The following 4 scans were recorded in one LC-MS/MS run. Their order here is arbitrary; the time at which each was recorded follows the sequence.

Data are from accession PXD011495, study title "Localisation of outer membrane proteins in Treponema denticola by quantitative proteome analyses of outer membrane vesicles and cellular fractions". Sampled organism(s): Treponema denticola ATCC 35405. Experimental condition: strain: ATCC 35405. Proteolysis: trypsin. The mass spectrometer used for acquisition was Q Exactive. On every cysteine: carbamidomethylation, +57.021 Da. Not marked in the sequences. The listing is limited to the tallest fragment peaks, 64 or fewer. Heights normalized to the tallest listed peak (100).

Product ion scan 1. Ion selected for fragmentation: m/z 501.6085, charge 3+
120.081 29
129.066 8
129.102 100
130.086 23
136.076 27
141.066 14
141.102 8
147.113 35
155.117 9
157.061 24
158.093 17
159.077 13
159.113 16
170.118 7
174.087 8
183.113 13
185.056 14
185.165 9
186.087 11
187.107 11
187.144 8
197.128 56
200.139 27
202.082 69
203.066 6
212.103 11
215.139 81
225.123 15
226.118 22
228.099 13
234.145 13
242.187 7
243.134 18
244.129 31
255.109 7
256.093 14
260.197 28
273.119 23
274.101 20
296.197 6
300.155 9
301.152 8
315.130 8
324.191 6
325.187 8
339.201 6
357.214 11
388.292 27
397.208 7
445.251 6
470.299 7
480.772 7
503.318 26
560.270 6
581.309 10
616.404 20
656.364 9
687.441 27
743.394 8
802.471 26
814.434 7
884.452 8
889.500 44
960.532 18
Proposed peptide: ELVSNASDALDKLK, 0.99
Annotation:
120.081 29 none
129.066 8 none
129.102 100 y1-18
130.086 23 y1-17
136.076 27 none
141.066 14 none
141.102 8 none
147.113 35 y1
155.117 9 none
157.061 24 none
158.093 17 none
159.077 13 none
159.113 16 none
170.118 7 none
174.087 8 none
183.113 13 none
185.056 14 none
185.165 9 none
186.087 11 none
187.107 11 none
187.144 8 none
197.128 56 none
200.139 27 none
202.082 69 none
203.066 6 none
212.103 11 none
215.139 81 a2
225.123 15 b2-18
226.118 22 none
228.099 13 none
234.145 13 none
242.187 7 y2-18
243.134 18 b2
244.129 31 none
255.109 7 int(SNA-18)
256.093 14 int(ASD-18)
260.197 28 y2
273.119 23 int(SNA)
274.101 20 int(ASD)
296.197 6 none
300.155 9 int(DAL)
301.152 8 int(VSN)
315.130 8 none
324.191 6 b3-18
325.187 8 none
339.201 6 none
357.214 11 int(LDK)
388.292 27 y3
397.208 7 none
445.251 6 y8^2+
470.299 7 int(LDKL)
480.772 7 y9^2+
503.318 26 y4
560.270 6 none
581.309 10 y11^2+
616.404 20 y5
656.364 9 none
687.441 27 y6
743.394 8 none
802.471 26 y7
814.434 7 none
884.452 8 none
889.500 44 y8
960.532 18 y9
Recorded at 57.8 min

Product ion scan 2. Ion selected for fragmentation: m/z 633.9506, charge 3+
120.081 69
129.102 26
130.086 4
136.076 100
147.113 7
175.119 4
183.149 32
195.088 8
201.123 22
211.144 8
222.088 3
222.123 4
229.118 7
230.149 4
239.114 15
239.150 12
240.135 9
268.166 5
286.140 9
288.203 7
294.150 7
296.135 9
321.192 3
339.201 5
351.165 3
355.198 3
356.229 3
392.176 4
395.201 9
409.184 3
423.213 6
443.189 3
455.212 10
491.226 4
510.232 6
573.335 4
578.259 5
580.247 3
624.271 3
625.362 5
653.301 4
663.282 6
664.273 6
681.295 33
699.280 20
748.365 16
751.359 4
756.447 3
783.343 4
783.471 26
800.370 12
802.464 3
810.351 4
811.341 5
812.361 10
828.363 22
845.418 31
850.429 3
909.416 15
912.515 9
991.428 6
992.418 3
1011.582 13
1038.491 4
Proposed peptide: THGVDNGFYPLGSCTM(ox)K, 0.99
Annotation:
120.081 69 imm(F)
129.102 26 y1-18
130.086 4 y1-17
136.076 100 imm(Y)
147.113 7 y1
175.119 4 none
183.149 32 int(PL-28)
195.088 8 int(HG)
201.123 22 none
211.144 8 int(PL)
222.088 3 none
222.123 4 none
229.118 7 none
230.149 4 y2-64
239.114 15 b2
239.150 12 none
240.135 9 none
268.166 5 int(PLG)
286.140 9 none
288.203 7 none
294.150 7 y2
296.135 9 b3
321.192 3 none
339.201 5 none
351.165 3 none
355.198 3 int(PLGS)
356.229 3 none
392.176 4 none
395.201 9 b4
409.184 3 int(HGVD)
423.213 6 y8-64^2+
443.189 3 none
455.212 10 y8^2+
491.226 4 y4-64
510.232 6 b5
573.335 4 none
578.259 5 y5-64
580.247 3 none
624.271 3 b6
625.362 5 none
653.301 4 a7
663.282 6 b7-18
664.273 6 b7-17
681.295 33 b7
699.280 20 y6
748.365 16 y7-64
751.359 4 none
756.447 3 none
783.343 4 none
783.471 26 none
800.370 12 a8
802.464 3 none
810.351 4 b8-18
811.341 5 b8-17
812.361 10 y7
828.363 22 b8
845.418 31 y8-64
850.429 3 none
909.416 15 y8
912.515 9 none
991.428 6 b9
992.418 3 none
1011.582 13 none
1038.491 4 none
Likely also present: QKVEPLGVELR [z=2] - y1 175.12, y2 288.20, b3 356.23, y5 573.34, y7 783.47, y8 912.52, y9 1011.58
Recorded at 49.1 min

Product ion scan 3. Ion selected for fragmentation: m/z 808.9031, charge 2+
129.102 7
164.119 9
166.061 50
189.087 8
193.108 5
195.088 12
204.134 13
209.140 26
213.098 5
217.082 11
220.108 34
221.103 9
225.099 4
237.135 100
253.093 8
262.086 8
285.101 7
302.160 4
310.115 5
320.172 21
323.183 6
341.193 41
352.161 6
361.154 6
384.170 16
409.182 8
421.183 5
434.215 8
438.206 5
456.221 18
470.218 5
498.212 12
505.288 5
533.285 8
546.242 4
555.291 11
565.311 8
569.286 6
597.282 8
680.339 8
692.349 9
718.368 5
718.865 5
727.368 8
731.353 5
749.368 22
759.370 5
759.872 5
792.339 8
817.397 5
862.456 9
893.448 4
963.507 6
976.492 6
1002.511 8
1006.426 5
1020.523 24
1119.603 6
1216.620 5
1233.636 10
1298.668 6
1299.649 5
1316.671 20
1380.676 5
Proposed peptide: VHM(ox)NVGTIGHVDHGK, 0.99
Annotation:
129.102 7 y1-18
164.119 9 none
166.061 50 none
189.087 8 none
193.108 5 none
195.088 12 int(GH)
204.134 13 y2
209.140 26 a2
213.098 5 none
217.082 11 none
220.108 34 none
221.103 9 none
225.099 4 int(DH-28)
237.135 100 b2
253.093 8 int(DH)
262.086 8 int(M(ox)N)
285.101 7 int(HM(ox))
302.160 4 none
310.115 5 int(DHG)
320.172 21 b3-64
323.183 6 y3-18
341.193 41 y3
352.161 6 int(HVD)
361.154 6 int(M(ox)NV)
384.170 16 b3
409.182 8 int(GHVD)
421.183 5 none
434.215 8 b4-64
438.206 5 y4-18
456.221 18 y4
470.218 5 a4
498.212 12 b4
505.288 5 none
533.285 8 b5-64
546.242 4 none
555.291 11 y5
565.311 8 none
569.286 6 a5
597.282 8 b5
680.339 8 none
692.349 9 y6
718.368 5 none
718.865 5 none
727.368 8 y14-64^2+
731.353 5 y7-18
749.368 22 y7
759.370 5 y14^2+
759.872 5 y14^2+ isotope
792.339 8 none
817.397 5 none
862.456 9 y8
893.448 4 none
963.507 6 y9
976.492 6 none
1002.511 8 y10-18
1006.426 5 none
1020.523 24 y10
1119.603 6 y11
1216.620 5 y12-17
1233.636 10 y12
1298.668 6 none
1299.649 5 none
1316.671 20 y13-64
1380.676 5 y13
Recorded at 24.6 min

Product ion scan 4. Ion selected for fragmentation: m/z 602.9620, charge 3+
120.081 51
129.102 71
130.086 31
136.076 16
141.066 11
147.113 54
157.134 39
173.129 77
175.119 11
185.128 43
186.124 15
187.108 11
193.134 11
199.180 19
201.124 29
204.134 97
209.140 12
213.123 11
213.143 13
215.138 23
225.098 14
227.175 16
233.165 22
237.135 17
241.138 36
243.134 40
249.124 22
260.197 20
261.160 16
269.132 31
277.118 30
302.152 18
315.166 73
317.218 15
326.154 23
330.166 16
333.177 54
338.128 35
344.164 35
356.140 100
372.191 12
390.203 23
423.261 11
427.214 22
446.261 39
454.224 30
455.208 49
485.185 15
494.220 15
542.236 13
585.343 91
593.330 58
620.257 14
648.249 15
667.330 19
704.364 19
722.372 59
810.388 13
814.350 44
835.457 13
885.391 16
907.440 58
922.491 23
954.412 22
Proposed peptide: MSHVSTGGGASLEFLEGK, 0.99
Annotation:
120.081 51 imm(F)
129.102 71 y1-18
130.086 31 y1-17
136.076 16 none
141.066 11 none
147.113 54 y1
157.134 39 none
173.129 77 int(SL-28)
175.119 11 none
185.128 43 none
186.124 15 y2-18
187.108 11 y2-17
193.134 11 none
199.180 19 none
201.124 29 int(SL)
204.134 97 y2
209.140 12 int(HV-28)
213.123 11 none
213.143 13 none
215.138 23 int(LE-28)
225.098 14 int(SH)
227.175 16 none
233.165 22 int(FL-28)
237.135 17 int(HV)
241.138 36 none
243.134 40 int(LE)
249.124 22 int(EF-28)
260.197 20 none
261.160 16 int(FL)
269.132 31 none
277.118 30 int(EF)
302.152 18 none
315.166 73 y3-18
317.218 15 none
326.154 23 none
330.166 16 int(SLE)
333.177 54 y3
338.128 35 b3-18
344.164 35 none
356.140 100 b3
372.191 12 int(LEF-18)
390.203 23 int(LEF)
423.261 11 none
427.214 22 a4
446.261 39 y4
454.224 30 none
455.208 49 b4
485.185 15 none
494.220 15 none
542.236 13 b5
585.343 91 none
593.330 58 y5
620.257 14 none
648.249 15 none
667.330 19 none
704.364 19 y6-18
722.372 59 y6
810.388 13 none
814.350 44 b9
835.457 13 y7
885.391 16 b10
907.440 58 none
922.491 23 y8
954.412 22 b11-18
Recorded at 58.6 min